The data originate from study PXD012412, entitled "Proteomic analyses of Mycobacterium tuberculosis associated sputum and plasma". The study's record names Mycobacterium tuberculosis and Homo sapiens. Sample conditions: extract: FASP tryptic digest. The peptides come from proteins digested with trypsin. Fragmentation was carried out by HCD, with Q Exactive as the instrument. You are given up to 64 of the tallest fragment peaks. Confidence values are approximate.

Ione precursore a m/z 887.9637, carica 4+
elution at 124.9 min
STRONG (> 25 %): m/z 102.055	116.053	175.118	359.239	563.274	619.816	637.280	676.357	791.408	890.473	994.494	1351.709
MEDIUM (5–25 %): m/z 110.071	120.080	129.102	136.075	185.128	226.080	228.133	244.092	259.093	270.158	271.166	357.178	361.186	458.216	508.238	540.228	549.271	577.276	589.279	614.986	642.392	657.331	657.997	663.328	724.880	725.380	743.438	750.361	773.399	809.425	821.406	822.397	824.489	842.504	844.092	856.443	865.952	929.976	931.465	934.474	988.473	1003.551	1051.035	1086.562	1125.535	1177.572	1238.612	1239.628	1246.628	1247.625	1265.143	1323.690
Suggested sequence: SGNTFRPEVHLLPPPSEELALNELVTLTC[Dioxidation]LAR
Estimated confidence: 0.40
Other candidates: something else [0.60]
Neutral mass: 3547.826 Da
Peak assignments: 102.055 = E immonium, 110.071 = H immonium, 120.080 = F immonium, 175.118 = y1, 185.128 = int LA, 226.080 = int NE-H2O, 228.133 = int LN, 244.092 = int NE, 259.093 = int EE, 357.178 = int LNE, 359.239 = y3, 508.238 = int PPPSE, 540.228 = int PPSEE, 563.274 = b10++, 577.276 = y5-H2O, 619.816 = b11++, 637.280 = int PPPSEE, 663.328 = b6, 676.357 = b12++, 724.880 = b13++, 725.380 = b13++ isotope, 773.399 = b14++, 791.408 = y7-H2O, 809.425 = y7, 856.443 = b16-H2O++, 890.473 = y8-H2O, 929.976 = b17++, 988.473 = b9, 994.494 = b18++, 1003.551 = y9-H2O, 1051.035 = b19++, 1086.562 = b20++, 1125.535 = b10, 1238.612 = b11, 1246.628 = y11-H2O, 1247.625 = y11-NH3, 1351.709 = b12